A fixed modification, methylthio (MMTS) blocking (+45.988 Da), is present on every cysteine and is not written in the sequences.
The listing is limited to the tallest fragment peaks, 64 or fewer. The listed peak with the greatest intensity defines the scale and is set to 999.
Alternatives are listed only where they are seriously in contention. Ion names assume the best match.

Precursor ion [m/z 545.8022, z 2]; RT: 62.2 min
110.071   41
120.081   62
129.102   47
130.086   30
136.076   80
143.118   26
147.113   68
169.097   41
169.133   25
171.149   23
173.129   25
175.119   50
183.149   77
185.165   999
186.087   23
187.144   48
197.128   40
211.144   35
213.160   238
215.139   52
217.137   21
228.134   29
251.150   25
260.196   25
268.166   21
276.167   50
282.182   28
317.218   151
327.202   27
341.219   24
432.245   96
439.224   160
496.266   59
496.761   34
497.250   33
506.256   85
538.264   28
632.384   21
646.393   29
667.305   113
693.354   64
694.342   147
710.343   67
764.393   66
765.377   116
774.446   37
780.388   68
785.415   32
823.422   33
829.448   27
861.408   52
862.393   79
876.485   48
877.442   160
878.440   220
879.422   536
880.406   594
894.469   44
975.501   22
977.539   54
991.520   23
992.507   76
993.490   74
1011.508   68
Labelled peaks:
y1 147.113
y2 260.196
y3 317.218
y4 432.245
y6 693.354
y7 764.393
y8 878.440
y9 991.520
y9(2+) 496.266
b2 213.160
b3 327.202
y1-18 129.102
y1-17 130.086
y8-17 861.408
a2 185.165
imm(F) 120.081
Leading candidate: VINAFNDGLK (confident)
Calculated monoisotopic mass: 1089.5819 Da; Order not fixed by the main ion series: F5-N6

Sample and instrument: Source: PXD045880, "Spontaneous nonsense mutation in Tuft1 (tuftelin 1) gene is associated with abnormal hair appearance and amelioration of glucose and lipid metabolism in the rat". The sample under study is from Rattus norvegicus. Experimental condition: strain: BXH6 recombinant inbred; material: liver; genotype: wild type. The proteins underwent trypsin digestion. Fragmentation by HCD; spectra measured on Orbitrap Exploris 480.